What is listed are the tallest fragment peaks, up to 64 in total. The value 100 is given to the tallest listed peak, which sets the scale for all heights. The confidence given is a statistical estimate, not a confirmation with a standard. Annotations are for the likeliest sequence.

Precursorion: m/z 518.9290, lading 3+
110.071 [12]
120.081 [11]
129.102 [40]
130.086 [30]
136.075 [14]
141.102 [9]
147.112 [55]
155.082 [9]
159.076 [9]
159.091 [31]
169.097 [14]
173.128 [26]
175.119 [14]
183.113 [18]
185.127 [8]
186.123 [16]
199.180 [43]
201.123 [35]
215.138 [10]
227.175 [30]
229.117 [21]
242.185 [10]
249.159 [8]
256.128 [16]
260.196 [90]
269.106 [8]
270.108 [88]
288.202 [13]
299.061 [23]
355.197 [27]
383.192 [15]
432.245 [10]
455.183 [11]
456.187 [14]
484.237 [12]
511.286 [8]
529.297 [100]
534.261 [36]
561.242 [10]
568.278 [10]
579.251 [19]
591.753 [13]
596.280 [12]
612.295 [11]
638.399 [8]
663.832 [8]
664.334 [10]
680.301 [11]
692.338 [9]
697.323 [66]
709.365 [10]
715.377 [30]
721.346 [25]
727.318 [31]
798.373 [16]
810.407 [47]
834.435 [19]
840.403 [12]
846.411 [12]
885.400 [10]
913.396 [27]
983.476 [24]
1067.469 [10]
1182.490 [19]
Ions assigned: 110.071 (Imm-H); 129.102 (y1-H2O); 130.086 (y1-NH3); 147.112 (y1); 159.091 (Imm-W); 201.123 (a2); 229.117 (b2); 242.185 (y2-H2O); 260.196 (y2); 270.108 (int PGD); 383.192 (int PGDI); 432.245 (y4); 455.183 (int HMW); 456.187 (int WPGD); 511.286 (y5-H2O); 529.297 (y5); 663.832 (y11++); 664.334 (y11++ isotope); 692.338 (b6-NH3); 709.365 (b6); 715.377 (y6); 721.346 (y12++); 840.403 (b7); 846.411 (y7); 983.476 (y8)
Plausible peptides: {"LDASK[Carbamidomethyl]HMWPGDIK": 0.35, "IDASK[Carbamidomethyl]HMWPGDIK": 0.35, "other": 0.30}

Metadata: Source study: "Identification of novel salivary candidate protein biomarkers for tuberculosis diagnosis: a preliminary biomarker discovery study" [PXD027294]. The specimen is from Homo sapiens. Salivary proteins methanol/chloroform precipitated, FASP trypsin digestion, C18 desalting; nanoLC C18 (60 min 6-40% acetonitrile gradient) on Q Exactive Orbitrap, top-10 data-dependent acquisition, positive mode. Conditions of this sample: material: saliva. Proteins were cut into peptides with trypsin. The spectra come from Q Exactive, and fragmentation was by HCD.